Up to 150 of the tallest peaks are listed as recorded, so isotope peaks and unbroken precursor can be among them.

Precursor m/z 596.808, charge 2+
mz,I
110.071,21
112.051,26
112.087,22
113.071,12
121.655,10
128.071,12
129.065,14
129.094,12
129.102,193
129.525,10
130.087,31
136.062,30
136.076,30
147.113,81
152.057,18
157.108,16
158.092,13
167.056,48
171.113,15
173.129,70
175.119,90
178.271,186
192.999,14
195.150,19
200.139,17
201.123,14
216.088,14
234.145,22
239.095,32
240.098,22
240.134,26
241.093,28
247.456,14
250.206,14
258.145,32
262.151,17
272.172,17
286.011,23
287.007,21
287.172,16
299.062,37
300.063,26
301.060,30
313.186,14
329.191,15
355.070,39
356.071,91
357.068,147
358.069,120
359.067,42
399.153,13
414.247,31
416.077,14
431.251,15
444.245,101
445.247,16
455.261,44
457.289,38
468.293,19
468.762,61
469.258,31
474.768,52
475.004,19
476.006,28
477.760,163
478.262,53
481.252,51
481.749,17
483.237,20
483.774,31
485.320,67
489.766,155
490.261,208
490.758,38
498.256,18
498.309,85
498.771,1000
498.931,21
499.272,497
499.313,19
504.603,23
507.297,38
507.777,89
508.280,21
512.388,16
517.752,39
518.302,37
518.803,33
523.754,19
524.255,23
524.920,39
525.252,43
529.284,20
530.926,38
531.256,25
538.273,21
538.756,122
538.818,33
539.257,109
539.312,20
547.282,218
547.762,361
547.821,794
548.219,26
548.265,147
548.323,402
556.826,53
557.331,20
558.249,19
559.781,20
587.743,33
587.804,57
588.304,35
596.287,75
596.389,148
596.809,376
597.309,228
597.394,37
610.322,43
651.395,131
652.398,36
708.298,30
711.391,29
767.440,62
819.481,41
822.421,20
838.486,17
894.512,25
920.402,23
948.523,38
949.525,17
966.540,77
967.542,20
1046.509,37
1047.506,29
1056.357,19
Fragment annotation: 112.087: imm. R-NH3, 129.102: y1-H2O, 130.087: y1-NH3, 147.113: y1, 173.129: a2, 201.123: b2, 258.145: y2-H2O, 444.245: y4, 445.247: y4 isotope, 468.293: b4-NH3, 474.768: b9-H3PO4 2+, 485.320: b4, 523.754: b9 2+, 524.255: b9 2+ isotope, 547.821: parent-H3PO4 2+, 548.323: parent-H3PO4 2+ isotope, 587.804: parent-H2O 2+, 588.304: parent-H2O 2+ isotope, 596.809: parent 2+, 597.309: parent 2+ isotope, 610.322: y6-H3PO4, 651.395: b6-H3PO4, 652.398: b6-H3PO4 isotope, 708.298: y6, 819.481: b8-H3PO4, 894.512: y8-H3PO4, 948.523: b9-H3PO4, 949.525: b9-H3PO4 isotope, 1046.509: b9, 1047.506: b9 isotope
Ranked matches:
- SIKRPS(+79.97)PAEK 0.99
Formula: C48H86N15O18P | Monoisotopic mass: 1191.6013 Da | Explained intensity: 33% | Cleavages seen: 4 of 9 | Neutral mass: 1191.601 Da | Order taken from the database: S1-I2, K3-R4, P5-S6, P7-E9

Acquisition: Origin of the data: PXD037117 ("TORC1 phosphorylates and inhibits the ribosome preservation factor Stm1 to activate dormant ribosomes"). The study covers Saccharomyces cerevisiae and Homo sapiens. Sample details: extract: phosphopeptides (Fe(III)-IMAC enrichment). These spectra were measured on Orbitrap Fusion Lumos.